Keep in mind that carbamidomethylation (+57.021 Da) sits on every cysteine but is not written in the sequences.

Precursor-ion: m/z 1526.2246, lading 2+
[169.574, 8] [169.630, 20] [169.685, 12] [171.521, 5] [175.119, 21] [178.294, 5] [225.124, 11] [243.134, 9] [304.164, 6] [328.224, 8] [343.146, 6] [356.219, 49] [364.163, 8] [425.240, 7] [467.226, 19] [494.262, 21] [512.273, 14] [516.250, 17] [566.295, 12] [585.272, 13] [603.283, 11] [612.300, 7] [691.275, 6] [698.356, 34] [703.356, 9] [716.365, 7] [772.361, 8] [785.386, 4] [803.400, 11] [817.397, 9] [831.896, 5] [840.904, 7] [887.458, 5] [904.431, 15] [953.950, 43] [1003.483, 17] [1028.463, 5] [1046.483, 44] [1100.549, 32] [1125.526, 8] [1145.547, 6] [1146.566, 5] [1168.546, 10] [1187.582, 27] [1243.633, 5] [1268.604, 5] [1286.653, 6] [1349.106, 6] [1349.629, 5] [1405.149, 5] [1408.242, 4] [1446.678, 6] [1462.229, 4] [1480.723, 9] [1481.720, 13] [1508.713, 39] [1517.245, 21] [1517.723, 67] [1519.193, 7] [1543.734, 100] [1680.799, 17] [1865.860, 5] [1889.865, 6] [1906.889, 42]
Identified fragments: [(175.119, "y1 +R"), (304.164, "y2 +E"), (467.226, "y3 +Y"), (566.295, "y4 +V"), (703.356, "y5 +H"), (817.397, "y6 +N"), (904.431, "y7 +S"), (1100.549, "y9 +PV"), (1187.582, "y10 +S"), (1286.653, "y11 +V"), (1446.678, "y12 +C"), (1543.734, "y13 +P"), (772.361, "y13(2+)"), (1680.799, "y14 +H"), (840.904, "y14(2+)"), (1906.889, "y16 +PE"), (953.950, "y16(2+)"), (1168.546, "y20(2+)"), (1268.604, "y22(2+) +SI"), (1405.149, "y24(2+) +IC"), (243.134, "b2 +[Acetyl]-SL"), (356.219, "b3 +I"), (516.250, "b4 +C"), (603.283, "b5 +S"), (716.365, "b6 +I"), (803.400, "b7 +S"), (1046.483, "b9 +NE"), (1145.547, "b10 +V"), (1508.713, "b13 +PEH"), (831.896, "y14-18(2+)"), (1889.865, "y16-17"), (225.124, "b2-18"), (585.272, "b5-18"), (698.356, "b6-18"), (785.386, "b7-18"), (1028.463, "b9-18"), (328.224, "a3"), (1480.723, "a13"), (1517.723, "prec-17(2+)"), (364.163, "int(PEH)"), (1481.720, "a13 isotope")]
Candidate peptides:
1. [Acetyl]-SLICSISNEVPEHPCVSPVSNHVYER (prob. 99%)
Molecular formula: C130H203N37O44S2; Monoisotopic mass: 3050.4226 Da; Explained intensity: 79%; Backbone bonds with an ion: 21 of 25; Protein match: Pre-mRNA-processing factor 19 (Prpf19, Q99KP6); Protein's organism: Mus musculus

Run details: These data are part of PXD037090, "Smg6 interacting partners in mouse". Derived from Mus musculus. Adult mouse testis lysate in nondenaturing buffer; IP with anti-SMG6, anti-SMG7 or rabbit IgG on Dynabeads Protein G; washed; nanoLC (C18, 30 min gradient) Orbitrap MS with HCD data-dependent acquisition. The sample: material: chromatoid body from testis; genotype: Smg6 germ-cell conditional knockout (Ngn3-Cre); extract: DDX4 immunoprecipitation (chromatoid body isolation). Enzymatic digestion was performed using trypsin. The measurements used LTQ Orbitrap Elite as the mass spectrometer and HCD for fragmentation.